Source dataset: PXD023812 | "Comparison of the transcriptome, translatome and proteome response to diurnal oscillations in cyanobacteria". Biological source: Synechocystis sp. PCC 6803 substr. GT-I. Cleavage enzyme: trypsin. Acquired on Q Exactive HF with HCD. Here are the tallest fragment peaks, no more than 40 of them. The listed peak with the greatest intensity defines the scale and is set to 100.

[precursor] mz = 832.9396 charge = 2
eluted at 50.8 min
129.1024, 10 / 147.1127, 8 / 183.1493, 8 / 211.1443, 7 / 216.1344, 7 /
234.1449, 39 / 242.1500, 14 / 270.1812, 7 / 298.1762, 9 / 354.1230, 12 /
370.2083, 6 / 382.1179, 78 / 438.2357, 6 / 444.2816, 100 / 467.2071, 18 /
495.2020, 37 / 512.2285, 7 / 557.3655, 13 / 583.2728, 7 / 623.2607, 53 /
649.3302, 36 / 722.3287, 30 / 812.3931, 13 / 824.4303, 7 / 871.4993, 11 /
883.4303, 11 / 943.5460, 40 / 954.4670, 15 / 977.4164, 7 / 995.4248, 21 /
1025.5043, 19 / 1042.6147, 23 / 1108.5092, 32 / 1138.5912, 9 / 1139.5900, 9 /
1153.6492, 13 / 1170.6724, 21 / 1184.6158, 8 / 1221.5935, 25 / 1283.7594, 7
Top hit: C[Pyro-carbamidomethyl]THIQVGSEILPISK (fair)
Matched peaks: 129.1024: y1-H2O, 147.1127: y1, 183.1493: int(LP-CO), 211.1443: int(LP), 216.1344: y2-H2O, 234.1449: y2, 242.1500: int(IQ), 298.1762: int(PIS), 354.1230: a3, 382.1179: b3, 444.2816: y4, 467.2071: a4, 495.2020: b4, 557.3655: y5, 623.2607: b5, 722.3287: b6, 824.4303: precursor-NH3^2+, 943.5460: y9, 977.4164: b9-H2O, 995.4248: b9, 1042.6147: y10, 1108.5092: b10, 1153.6492: y11-NH3, 1170.6724: y11, 1221.5935: b11, 1283.7594: y12